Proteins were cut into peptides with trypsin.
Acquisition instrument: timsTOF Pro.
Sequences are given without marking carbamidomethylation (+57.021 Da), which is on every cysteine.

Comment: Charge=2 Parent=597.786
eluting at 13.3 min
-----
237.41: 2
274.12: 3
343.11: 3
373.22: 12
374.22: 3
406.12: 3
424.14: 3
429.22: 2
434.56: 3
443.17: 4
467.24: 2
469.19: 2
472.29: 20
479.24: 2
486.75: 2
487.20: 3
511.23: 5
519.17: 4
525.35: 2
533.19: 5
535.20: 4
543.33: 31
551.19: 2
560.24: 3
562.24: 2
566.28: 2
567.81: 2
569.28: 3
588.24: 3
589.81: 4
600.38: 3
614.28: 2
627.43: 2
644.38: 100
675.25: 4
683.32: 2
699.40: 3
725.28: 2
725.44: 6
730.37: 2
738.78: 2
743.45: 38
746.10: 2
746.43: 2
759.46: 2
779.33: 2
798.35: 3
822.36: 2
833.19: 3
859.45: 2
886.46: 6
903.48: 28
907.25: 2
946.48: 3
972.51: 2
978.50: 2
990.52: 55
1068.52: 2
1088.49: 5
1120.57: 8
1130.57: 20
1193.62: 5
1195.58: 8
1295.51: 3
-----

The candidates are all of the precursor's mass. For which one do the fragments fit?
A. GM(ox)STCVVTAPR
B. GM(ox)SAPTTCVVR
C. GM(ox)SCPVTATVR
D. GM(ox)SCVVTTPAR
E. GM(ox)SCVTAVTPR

E
Matching the b and y ions to the spectrum gives 3 for A, 2 for B, 3 for C, 5 for D and 9 for E.

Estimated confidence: 99%
Fragment ions:
373.22 y3
472.29 y4
543.33 y5
644.38 y6
743.45 y7
903.48 y8
990.52 y9
569.28 y10++
551.19 b5
822.36 b8
725.44 y7-H2O
886.46 y8-NH3
972.51 y9-H2O
486.75 y9-H2O++
487.20 b5-CH4SO
533.19 b5-H2O